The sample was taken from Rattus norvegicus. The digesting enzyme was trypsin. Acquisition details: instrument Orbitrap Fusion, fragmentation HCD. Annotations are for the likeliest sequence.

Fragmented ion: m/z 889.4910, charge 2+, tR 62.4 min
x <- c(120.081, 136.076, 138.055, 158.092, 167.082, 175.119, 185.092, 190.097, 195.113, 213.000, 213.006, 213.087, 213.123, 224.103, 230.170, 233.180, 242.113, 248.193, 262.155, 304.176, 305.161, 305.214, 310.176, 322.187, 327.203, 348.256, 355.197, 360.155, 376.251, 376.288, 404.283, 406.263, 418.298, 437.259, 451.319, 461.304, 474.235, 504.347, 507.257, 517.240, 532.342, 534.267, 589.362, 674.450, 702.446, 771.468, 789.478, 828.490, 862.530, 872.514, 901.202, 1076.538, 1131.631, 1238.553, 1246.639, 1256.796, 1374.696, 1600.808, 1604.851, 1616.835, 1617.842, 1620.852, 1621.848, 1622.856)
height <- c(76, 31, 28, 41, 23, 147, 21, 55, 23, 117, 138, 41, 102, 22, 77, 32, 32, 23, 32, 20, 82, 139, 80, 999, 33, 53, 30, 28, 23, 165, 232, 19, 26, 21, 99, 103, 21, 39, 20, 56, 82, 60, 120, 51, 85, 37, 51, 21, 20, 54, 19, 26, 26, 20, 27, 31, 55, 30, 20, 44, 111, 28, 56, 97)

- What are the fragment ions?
  * 120.081 = imm(F)
* 158.092 = y1-NH3
* 167.082 = internal PS-H2O
* 175.119 = y1
* 185.092 = internal PS
* 213.087 = internal PD
* 224.103 = internal PSG-H2O
* 242.113 = internal PSG
* 304.176 = y2-H2O
* 305.161 = y2-NH3
* 305.214 = tag ion
* 322.187 = y2
* 355.197 = internal PSGI
* 360.155 = internal PDF
* 376.288 = a1
* 404.283 = b1
* 461.304 = b2
* 504.347 = a3
* 517.240 = y4-NH3
* 532.342 = b3
* 534.267 = y4
* 589.362 = b4
* 674.450 = a5
* 702.446 = b5
* 771.468 = b6-H2O
* 789.478 = b6
* 872.514 = b7-H2O
* 1076.538 = y10
* 1131.631 = b10
* 1246.639 = y12
* 1374.696 = y14

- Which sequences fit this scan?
  [+304.2071]-VGAGISTPSGIPDFR
Probability: 99%